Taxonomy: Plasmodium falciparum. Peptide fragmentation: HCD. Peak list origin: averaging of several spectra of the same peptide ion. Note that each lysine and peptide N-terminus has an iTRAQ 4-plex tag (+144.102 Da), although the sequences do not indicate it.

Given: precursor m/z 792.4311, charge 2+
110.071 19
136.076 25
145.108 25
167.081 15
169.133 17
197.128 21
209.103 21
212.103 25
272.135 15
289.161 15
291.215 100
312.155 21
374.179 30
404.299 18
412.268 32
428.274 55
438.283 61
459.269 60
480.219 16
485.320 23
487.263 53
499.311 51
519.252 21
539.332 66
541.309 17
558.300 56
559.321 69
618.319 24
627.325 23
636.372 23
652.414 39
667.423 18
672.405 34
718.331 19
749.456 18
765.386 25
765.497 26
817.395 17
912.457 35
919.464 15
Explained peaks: 559.321 [b4], 912.457 [y7], 672.405 [b5], 412.268 [b3-18], 145.108 [tag ion], 765.386 [y6], 618.319 [y5], 519.252 [y4], 541.309 [b4-18], 272.135 [y2-17], 289.161 [y2]
ID: ALTELFFVTENR, 99%
Modified residues: only the fixed ones
Chemical formula: C70[13C]3H114N17[15N]O21
Share of listed intensity explained: 25%
Bond coverage: 6 of 11